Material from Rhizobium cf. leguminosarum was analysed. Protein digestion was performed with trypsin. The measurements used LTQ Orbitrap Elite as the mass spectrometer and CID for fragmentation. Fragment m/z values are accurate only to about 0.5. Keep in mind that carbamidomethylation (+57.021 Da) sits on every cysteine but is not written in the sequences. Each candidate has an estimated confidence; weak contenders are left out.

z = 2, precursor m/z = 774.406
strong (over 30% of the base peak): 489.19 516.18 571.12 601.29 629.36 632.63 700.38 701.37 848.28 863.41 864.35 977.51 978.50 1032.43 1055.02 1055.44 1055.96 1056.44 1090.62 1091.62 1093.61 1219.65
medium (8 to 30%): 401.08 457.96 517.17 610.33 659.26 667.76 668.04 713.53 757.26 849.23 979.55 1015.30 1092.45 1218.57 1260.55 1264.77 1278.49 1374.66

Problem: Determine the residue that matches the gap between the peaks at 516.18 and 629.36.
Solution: They sit 113.18 apart, and that matches leucine or isoleucine (L/I) (residue mass 113.08).

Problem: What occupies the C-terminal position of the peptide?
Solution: Arginine (R)

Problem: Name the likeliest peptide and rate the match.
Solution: DDVQLNYALDLLR, probability 0.99

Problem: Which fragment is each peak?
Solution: 401.08: y(3), 516.18: y(4), 629.36: y(5), 700.38: y(6), 863.41: y(7), 977.51: y(8), 489.19: y(8)++, 1090.62: y(9), 1218.57: y(10), 610.33: y(10)++, 659.26: y(11)++, 457.96: b(4), 571.12: b(5), 848.28: b(7), 1032.43: b(9), 1260.55: b(11), 701.37: y(6) isotope, 849.23: b(7) isotope, 1091.62: y(9) isotope

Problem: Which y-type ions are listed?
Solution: y3, y4, y5, y6, y7, y8, y9, y10 and y11.

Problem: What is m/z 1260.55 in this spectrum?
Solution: m/z 1260.55, ion b(11), the first 11 residues (DDVQLNYALDL), charge 1+.

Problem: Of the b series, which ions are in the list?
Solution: b4, b5, b7, b9 and b11.